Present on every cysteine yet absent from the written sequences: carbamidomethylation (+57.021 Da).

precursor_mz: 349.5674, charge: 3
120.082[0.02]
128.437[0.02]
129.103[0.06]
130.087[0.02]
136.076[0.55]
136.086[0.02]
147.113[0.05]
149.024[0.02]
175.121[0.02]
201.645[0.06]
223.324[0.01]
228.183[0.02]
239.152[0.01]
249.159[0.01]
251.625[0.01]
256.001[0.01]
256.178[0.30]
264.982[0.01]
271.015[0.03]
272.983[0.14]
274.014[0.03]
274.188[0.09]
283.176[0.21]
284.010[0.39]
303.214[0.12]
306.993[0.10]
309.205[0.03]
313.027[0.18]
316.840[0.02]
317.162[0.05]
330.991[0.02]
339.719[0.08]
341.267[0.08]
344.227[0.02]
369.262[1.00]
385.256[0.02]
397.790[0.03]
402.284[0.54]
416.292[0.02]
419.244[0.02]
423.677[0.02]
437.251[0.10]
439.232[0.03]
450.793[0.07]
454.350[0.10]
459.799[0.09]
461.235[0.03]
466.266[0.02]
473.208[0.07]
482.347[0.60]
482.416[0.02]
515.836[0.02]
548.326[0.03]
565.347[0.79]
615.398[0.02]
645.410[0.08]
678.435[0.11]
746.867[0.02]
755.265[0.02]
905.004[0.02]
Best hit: RVLLYVRK, 99%
Molecular formula: C49H87N15O10
Calculated mass: 1045.6760 Da
Bonds covered: 6 of 7
Neutral mass: 1045.680 Da
Fragment matches:
369.26: b(3)+
565.35: y(4)+
482.35: b(4)+
136.08: immonium Y
402.28: y(3)+
256.18: b(2)+
283.18: y(4)++
303.21: y(2)+
678.44: y(5)+
454.35: a(4)+
645.41: b(5)+
339.72: y(5)++
341.27: a(3)+
450.79: b(7)++
129.10: y(1)-H2O+
201.65: y(3)++
147.11: y(1)+
548.33: y(4)-NH3+
385.26: y(3)-NH3+
228.18: a(2)+
419.24: internal-YVR
130.09: y(1)-NH3+
239.15: b(2)-NH3+

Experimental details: Source species: Homo sapiens. The proteins were cleaved with trypsin. Which fragmentation method? HCD.